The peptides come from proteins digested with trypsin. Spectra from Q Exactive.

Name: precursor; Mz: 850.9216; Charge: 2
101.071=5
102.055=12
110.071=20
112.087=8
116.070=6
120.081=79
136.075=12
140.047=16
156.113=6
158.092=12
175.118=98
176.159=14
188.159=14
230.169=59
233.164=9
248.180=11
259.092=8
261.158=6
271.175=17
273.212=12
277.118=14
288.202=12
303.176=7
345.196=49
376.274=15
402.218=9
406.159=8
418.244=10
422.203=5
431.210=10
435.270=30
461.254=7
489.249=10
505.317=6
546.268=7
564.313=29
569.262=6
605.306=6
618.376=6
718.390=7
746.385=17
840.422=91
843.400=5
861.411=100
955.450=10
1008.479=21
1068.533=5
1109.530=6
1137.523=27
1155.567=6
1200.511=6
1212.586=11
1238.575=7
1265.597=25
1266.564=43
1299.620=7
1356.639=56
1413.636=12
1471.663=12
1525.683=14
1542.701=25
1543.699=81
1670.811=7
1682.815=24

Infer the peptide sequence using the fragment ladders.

For precursor m/z 850.9216 and charge 2+: neutral mass 1699.829 Da.

Take water plus a proton (19.018) as the start and read the y series from the C-terminus:
y1 175.118: +156.100 = R
y2 288.202: +113.084 = L/I
y3 435.270: +147.068 = F
y4 564.313: +129.043 = E
y6 840.422: +276.109 = possibly E + F
y7 955.450: +115.028 = D
y8 1068.533: +113.083 = L/I
y9 1155.567: +87.034 = S
y10 1212.586: +57.019 = G
y11 1299.620: +87.034 = S
y12 1356.639: +57.019 = G
The whole peptide (MH+) lies 344.20 above the last y ion, matching D with the terminal +229.16

b ions in order from the N-terminus, measured from a proton (1.007):
b1 345.196: +344.189 = D with the terminal +229.16
b2 402.218: +57.022 = G
b3 489.249: +87.031 = S
b4 546.268: +57.019 = G
b6 746.385: +200.117 = possibly L/I + S, or T + V
b7 861.411: +115.026 = D
b8 1008.479: +147.068 = F
b9 1137.523: +129.044 = E
b10 1266.564: +129.041 = E
b11 1413.636: +147.072 = F
From the end of the b ladder to the whole peptide (MH+, less water): 269.19 = possibly L/I + R

Answer: the peptide is [TMT6plex]-DGSGSLDFEEFLR, with calculated mass 1699.826 Da. The masses do not tell L from I, so that choice is not read from the ladders.

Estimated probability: 0.99
Annotated peaks:
102.055 immonium E
112.087 immonium R-NH3
120.081 immonium F
158.092 y1-NH3
175.118 y1
230.169 whole tag
233.164 internal-FL-CO
259.092 internal-EE
261.158 internal-FL
271.175 y2-NH3
277.118 internal-FE
288.202 y2
345.196 b1
402.218 b2
406.159 internal-FEE
418.244 y3-NH3
435.270 y3
461.254 a3
489.249 b3
546.268 b4
564.313 y4
718.390 a6
746.385 b6
840.422 y6
843.400 b7-H2O
861.411 b7
955.450 y7
1008.479 b8
1068.533 y8
1109.530 a9
1137.523 b9
1155.567 y9
1212.586 y10
1238.575 a10
1266.564 b10
1299.620 y11
1356.639 y12
1413.636 b11